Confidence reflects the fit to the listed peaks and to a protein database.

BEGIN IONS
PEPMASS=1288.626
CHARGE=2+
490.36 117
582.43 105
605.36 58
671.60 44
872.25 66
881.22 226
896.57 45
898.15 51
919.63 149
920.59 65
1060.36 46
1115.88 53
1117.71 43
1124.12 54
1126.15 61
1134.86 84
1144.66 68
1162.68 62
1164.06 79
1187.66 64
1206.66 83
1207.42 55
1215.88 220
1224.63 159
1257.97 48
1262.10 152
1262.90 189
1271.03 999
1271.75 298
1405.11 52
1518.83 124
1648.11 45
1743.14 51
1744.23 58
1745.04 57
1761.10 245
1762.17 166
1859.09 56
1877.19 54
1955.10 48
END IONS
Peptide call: ETVGNVTDNKNLENEGKEDKASGK
Estimated probability: 0.90
Mods: none | Elemental formula: C104H174N32O44 | Intensity explained: 36% | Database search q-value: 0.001 | Protein's organism: Staphylococcus aureus | Measured neutral mass: 2575.237 Da | Residues the ladder does not order: E1-V3, G4-D8, N9-K10, N11-E13, N14-E15, G16-E18, K20-K24
Identified fragments: 490.36 [y(5)]; 605.36 [y(6)]; 919.63 [y(9)]; 1162.68 [y(11)]; 1518.83 [y(14)]; 1761.10 [y(16)]; 881.22 [y(16) 2+]; 1124.12 [y(21) 2+]; 872.25 [y(16)-H2O 2+]; 1859.09 [y(17)-NH3]; 582.43 [b(6)-H2O]; 1955.10 [b(18)-NH3]; 1134.86 [b(21)-H2O 2+]; 1206.66 [b(23)-H2O 2+]; 920.59 [y(9) iso1]; 1762.17 [y(16) iso1]

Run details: Sampled organism(s): Staphylococcus aureus subsp. aureus str. Newman. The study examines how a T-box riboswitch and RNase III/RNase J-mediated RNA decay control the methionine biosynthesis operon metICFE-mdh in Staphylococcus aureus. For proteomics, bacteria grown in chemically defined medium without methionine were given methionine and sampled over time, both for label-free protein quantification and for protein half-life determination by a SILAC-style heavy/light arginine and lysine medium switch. Experimental condition: strain: Newman; material: cells; medium: chemically defined medium without methionine; treatment: methionine addition after methionine deprivation; dose: 10 mM methionine. Protease: trypsin. Fragment masses are of low resolution, good to about 0.5 m/z.